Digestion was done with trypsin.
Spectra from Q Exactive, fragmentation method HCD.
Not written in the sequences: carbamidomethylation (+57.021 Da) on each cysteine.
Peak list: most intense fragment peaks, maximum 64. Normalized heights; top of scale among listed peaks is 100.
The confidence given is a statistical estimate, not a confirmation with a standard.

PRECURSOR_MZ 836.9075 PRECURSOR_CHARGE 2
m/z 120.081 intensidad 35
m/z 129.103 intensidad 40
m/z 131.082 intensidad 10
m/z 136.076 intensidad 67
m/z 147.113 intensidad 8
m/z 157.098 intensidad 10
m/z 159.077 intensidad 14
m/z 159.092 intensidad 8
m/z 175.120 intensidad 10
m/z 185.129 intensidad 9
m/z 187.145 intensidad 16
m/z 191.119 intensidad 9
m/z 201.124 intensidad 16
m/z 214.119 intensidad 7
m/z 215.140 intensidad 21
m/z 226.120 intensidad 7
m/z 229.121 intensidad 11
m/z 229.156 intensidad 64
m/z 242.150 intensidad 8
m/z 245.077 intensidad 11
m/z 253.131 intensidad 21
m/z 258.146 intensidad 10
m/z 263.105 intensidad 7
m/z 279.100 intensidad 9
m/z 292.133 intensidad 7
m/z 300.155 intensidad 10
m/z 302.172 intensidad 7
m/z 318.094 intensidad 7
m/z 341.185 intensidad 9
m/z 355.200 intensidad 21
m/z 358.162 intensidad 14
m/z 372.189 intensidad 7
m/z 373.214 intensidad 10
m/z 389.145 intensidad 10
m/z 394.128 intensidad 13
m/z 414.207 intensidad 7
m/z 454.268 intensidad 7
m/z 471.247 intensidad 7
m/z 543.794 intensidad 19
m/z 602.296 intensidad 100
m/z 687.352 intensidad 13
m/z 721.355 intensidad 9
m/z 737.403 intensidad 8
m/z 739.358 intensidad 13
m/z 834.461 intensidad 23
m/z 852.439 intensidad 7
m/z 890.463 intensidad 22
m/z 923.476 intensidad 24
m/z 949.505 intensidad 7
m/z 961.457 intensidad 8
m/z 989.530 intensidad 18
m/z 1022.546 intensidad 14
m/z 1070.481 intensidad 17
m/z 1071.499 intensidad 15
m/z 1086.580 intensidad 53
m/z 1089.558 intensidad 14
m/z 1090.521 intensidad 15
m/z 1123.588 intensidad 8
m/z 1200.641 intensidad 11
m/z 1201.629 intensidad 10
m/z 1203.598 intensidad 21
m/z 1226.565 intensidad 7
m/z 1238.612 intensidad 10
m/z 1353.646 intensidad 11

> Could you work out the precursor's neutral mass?
Result 1671.800 Da; calc: (m/z − 1.00728) × 2.

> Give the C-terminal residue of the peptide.
F = phenylalanine.

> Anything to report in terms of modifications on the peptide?
None.

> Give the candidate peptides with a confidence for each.
GVYDDTVALHPPQNF (confidence 99%)

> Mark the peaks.
120.081	immonium F
129.103	a2
136.076	immonium Y
157.098	b2
263.105	y2-NH3
394.128	internal YDD
602.296	y5
739.358	y6
852.439	y7
923.476	y8
1022.546	y9
1123.588	y10
1238.612	y11
1353.646	y12

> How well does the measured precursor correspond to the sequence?
The m/z should be 836.9019 in theory, so the error is +6.7 ppm.

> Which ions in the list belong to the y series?
y5, y6, y7, y8, y9, y10, y11 and y12.